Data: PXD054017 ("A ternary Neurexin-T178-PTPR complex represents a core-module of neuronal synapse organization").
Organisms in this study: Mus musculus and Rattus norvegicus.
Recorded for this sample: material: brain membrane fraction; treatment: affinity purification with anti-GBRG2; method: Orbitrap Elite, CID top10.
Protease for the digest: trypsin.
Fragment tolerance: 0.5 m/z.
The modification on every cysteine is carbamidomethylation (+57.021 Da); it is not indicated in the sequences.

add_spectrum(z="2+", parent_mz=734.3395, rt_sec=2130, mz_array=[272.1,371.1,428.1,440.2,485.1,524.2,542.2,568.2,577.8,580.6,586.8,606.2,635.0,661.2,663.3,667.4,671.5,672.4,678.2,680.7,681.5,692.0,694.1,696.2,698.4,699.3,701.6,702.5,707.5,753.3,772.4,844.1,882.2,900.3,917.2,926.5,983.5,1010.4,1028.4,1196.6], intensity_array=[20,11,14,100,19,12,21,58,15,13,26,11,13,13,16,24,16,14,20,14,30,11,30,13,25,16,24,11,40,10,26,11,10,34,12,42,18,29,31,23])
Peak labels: y4 440.2 | y5 568.2 | y9 926.5 | b13 900.3 | b14 1028.4 | b14-H2O 1010.4 | y7 772.4 | b16 1196.6 | b9 542.2 | b11-H2O 678.2 | y2 272.1 | b8 485.1 | y10 983.5 | y16++ 663.3 | y13++ 577.8 | b7 428.1 | y15++ 635.0 | b11 696.2 | b9-H2O 524.2 | y17++ 692.0 | y14++ 606.2 | b6 371.1 | b13-H2O 882.2 | b12 753.3
Hits:
1) [Formyl]-GGGGGGGGGPGGFQPAPR | high, 90%
Precursor mass error: -0.4 ppm
Share of listed intensity explained: 65%
Bonds covered: 14 of 17
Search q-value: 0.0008
Taxon: Mus musculus
Measured neutral mass: 1466.664 Da